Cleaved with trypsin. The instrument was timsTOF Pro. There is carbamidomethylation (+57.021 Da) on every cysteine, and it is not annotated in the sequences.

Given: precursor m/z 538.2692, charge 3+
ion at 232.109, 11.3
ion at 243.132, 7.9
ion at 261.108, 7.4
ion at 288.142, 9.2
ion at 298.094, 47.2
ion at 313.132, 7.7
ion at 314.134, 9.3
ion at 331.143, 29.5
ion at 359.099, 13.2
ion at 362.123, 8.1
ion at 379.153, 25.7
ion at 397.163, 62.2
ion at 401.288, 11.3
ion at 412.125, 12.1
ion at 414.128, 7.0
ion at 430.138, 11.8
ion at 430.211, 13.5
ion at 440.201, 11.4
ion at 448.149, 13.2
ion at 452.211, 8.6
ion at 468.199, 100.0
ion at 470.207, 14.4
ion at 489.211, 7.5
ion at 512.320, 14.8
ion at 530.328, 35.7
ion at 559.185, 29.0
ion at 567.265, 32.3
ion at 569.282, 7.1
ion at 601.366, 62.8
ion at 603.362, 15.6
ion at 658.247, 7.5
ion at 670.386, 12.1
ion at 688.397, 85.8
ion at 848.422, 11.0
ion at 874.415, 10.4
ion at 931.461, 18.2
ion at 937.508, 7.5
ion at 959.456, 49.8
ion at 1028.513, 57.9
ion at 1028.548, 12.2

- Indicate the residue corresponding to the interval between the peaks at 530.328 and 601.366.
  Delta = 71.038; match: alanine (A) (residue mass 71.037).

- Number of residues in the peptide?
  Length: 14 residues.

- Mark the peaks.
  401.29 is y3 | 530.33 is y4 | 601.37 is y5 | 688.40 is y6 | 848.42 is y7 | 298.09 is b2 | 397.16 is b3 | 468.20 is b4 | 567.27 is b5 | 512.32 is y4-H2O | 670.39 is y6-H2O | 931.46 is y8-H2O | 1028.51 is y9-H2O | 379.15 is b3-H2O | 440.20 is a4 | 243.13 is int EL | 331.14 is int CVA | 430.21 is int CVAV | 448.15 is int CSAE

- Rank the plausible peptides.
  HCVAVPTCSAELLR 99%

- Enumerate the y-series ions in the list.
  y3, y4, y5, y6 and y7.

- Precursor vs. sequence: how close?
  theoretical_mz=538.2693; error=-0.2 ppm.

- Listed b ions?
  b2, b3, b4 and b5.